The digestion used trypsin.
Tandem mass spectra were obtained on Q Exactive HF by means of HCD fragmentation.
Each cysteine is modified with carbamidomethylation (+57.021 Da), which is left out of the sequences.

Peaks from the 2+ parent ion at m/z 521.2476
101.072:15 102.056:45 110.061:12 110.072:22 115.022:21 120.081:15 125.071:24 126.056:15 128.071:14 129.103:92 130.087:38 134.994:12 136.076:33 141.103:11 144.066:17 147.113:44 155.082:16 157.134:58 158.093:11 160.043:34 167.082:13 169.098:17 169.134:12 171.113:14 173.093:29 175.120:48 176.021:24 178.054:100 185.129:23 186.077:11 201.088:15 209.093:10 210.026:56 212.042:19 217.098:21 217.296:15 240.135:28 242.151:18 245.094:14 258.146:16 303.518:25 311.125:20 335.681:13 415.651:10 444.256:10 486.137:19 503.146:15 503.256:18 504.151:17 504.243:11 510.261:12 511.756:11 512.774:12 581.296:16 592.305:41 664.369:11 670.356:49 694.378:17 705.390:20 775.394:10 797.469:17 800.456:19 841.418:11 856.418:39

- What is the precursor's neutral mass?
  With 1.00728 as the proton mass, (m/z − 1.00728) × 2 = 1040.481 Da.

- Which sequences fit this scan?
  {"AEM[Oxidation]IAYAEK": "fairly high, 90%"}

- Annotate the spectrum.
  129.103: y_1-H2O
102.056: imm E
147.113: y_1
130.087: y_1-NH3
136.076: imm Y
173.093: a_2
694.378: y_6
258.146: y_2-H2O
581.296: y_5
201.088: b_2
510.261: y_4
841.418: y_7

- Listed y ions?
  y1, y4, y5, y6 and y7.

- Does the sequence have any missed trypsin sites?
  Missed cleavages: none.